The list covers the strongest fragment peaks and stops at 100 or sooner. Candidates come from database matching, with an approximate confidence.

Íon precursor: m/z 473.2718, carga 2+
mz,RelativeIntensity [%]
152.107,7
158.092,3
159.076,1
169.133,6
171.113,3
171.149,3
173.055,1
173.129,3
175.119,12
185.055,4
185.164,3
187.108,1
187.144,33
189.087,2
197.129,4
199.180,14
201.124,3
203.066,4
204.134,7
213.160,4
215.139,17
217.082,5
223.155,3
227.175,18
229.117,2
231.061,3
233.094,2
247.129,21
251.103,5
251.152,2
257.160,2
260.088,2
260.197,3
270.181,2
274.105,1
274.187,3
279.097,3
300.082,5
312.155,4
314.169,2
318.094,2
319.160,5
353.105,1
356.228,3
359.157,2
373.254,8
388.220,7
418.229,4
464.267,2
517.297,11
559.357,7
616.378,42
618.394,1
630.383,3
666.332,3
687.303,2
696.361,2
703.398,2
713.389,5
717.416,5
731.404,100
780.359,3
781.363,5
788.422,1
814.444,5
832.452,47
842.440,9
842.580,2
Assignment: LTDGSVVVR [0.99]
Formula: C40H72N12O14; Precursor error: -0.1 ppm; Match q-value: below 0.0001; Protein: Polyribonucleotide nucleotidyltransferase (pnp, O66593); Organism: Aquifex aeolicus; Precursor neutral mass: 944.529 Da
Ion assignments: {"158.092": "y1-17", "173.055": "internal-DG", "175.119": "y1", "187.108": "internal-SV", "187.144": "a2", "189.087": "internal-TD-28", "197.129": "b2-18", "215.139": "b2", "217.082": "internal-TD", "257.160": "y2-17", "260.088": "internal-DGS", "274.105": "internal-TDG", "274.187": "y2", "312.155": "b3-18", "356.228": "y3-17", "359.157": "internal-DGSV", "373.254": "y3", "464.267": "parent-18^2+", "559.357": "y5", "616.378": "y6", "713.389": "y7-18", "731.404": "y7", "814.444": "y8-18", "832.452": "y8"}
Probably co-isolated: DDSIVVDGK (2+), giving y2 204.134, b2 231.061, b3 318.094, y3 319.160, y4 418.229, y5 517.297, y6 630.383, y7 717.416

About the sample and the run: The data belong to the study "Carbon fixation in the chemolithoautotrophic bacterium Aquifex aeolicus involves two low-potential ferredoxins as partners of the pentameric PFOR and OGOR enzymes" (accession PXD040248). The analysed material came from Aquifex aeolicus. Sample details: strain: VF5; material: cells; medium: SME mineral medium with thiosulfate under H2/CO2; time: late exponential phase; extract: total protein extract (5% SDS), S-Trap digestion. Digest: trypsin. Precursors were fragmented using HCD; instrument: Q Exactive.